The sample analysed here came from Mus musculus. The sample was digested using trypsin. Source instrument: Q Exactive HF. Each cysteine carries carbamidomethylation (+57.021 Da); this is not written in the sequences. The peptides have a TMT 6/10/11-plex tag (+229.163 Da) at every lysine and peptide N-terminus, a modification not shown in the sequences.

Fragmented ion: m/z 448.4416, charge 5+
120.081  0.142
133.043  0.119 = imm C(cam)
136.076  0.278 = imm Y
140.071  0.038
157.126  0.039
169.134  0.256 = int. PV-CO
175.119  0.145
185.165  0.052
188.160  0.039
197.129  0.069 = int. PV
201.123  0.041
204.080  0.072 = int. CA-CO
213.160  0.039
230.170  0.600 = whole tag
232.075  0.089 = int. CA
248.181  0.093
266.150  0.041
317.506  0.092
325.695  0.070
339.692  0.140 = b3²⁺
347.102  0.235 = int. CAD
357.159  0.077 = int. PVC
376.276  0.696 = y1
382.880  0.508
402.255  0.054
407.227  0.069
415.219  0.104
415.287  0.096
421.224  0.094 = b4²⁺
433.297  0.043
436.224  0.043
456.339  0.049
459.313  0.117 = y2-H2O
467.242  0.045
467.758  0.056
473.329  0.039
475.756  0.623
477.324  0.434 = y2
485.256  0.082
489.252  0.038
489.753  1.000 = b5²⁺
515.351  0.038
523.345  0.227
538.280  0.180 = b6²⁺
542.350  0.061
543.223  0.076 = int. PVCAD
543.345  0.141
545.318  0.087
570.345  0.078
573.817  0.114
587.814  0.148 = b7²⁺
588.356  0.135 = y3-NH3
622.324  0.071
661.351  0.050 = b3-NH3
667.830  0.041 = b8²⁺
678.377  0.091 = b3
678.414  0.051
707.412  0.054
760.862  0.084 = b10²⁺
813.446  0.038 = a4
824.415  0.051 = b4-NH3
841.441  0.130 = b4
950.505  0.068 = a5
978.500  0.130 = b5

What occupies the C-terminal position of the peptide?
It is lysine (K).

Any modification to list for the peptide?
Negative.

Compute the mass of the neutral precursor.
2237.172 Da; that is (m/z − 1.00728) times 5.

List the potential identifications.
RYEYHPVCADLQTK
Probability: 0.99

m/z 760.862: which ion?
m/z 760.862 is labelled b10²⁺, which refers to the first 10 residues (RYEYHPVCAD), charge 2+.

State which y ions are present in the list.
y1 and y2.

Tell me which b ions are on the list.
b3, b4, b5, b6, b7, b8 and b10.